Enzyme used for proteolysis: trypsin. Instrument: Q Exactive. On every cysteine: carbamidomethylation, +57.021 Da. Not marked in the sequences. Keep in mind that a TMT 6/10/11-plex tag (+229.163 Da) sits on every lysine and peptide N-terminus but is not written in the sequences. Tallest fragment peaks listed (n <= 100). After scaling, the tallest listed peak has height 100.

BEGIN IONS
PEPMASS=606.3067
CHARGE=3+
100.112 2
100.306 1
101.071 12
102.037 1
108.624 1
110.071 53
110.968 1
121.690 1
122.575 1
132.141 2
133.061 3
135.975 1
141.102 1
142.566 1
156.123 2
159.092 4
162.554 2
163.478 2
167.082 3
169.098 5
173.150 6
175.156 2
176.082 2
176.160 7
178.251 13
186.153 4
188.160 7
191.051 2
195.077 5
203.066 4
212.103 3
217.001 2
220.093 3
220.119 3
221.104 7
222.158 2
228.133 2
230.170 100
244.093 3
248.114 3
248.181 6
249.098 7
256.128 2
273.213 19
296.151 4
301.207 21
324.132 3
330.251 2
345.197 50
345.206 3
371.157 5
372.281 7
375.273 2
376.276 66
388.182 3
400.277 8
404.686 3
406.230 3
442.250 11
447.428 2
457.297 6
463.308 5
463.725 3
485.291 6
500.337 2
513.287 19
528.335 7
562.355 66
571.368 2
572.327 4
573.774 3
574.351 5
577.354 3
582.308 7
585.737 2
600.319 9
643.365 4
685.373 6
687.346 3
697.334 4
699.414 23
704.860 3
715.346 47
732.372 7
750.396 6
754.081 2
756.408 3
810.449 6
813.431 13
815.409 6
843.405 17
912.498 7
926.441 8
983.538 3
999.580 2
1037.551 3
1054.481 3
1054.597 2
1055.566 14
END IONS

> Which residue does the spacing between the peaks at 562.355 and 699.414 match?
It works out to 137.059, which fits histidine (H) (residue mass 137.059).

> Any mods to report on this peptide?
Yes, it carries oxidation on M7.

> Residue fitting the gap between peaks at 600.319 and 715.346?
It works out to 115.027, which fits aspartate (D) (residue mass 115.027).

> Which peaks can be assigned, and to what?
tag ion = 230.170 | y1 = 376.276 | y2 = 562.355 | Imm-H = 110.071 | b1 = 345.197 | b5 = 715.346 | y3 = 699.414 | b3 = 513.287 | b6 = 843.405 | Imm-Q = 101.071 | b2 = 442.250 | b4 = 600.319 | b7-64 = 926.441 | b4-18 = 582.308 | a3 = 485.291 | a6 = 815.409 | y4-17 = 810.449 | internal PASD = 371.157 | internal PA = 169.098 | b5-18 = 697.334 | Imm-W = 159.092 | internal SD = 203.066 | a4 = 572.327 | internal DQ = 244.093 | a5 = 687.346 | internal PAS = 256.128 | internal PA-28 = 141.102

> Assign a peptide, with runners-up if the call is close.
DPASDQM(+15.99)QHWK - very strong

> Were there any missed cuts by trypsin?
There are none.

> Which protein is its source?
Catalase (CAT, P04040), residues 6 to 16.

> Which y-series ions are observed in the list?
y1, y2 and y3.

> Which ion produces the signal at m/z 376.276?
m/z 376.276 is due to y1, that is, the last residue (K), charge 1+.